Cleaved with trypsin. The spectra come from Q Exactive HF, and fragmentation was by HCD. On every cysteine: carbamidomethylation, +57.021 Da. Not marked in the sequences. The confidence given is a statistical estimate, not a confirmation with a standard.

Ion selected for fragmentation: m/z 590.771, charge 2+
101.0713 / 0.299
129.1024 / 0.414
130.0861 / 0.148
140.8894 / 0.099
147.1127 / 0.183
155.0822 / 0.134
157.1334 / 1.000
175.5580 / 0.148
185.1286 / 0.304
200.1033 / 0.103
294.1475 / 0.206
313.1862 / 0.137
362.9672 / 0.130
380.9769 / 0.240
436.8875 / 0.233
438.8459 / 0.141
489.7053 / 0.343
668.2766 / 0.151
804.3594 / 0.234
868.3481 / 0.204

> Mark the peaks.
y1 = 147.1127; y2 = 294.1475; y5 = 668.2766; y7 = 868.3481; b2 = 185.1286; b3 = 313.1862; y1-H2O = 129.1024; y1-NH3 = 130.0861; y7-CH4SO = 804.3594; y8-H2O++ = 489.7053; a2 = 157.1334; internal-QA = 200.1033; Q immonium = 101.0713

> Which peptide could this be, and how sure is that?
AIQAEDCVM[+15.9949]K 99%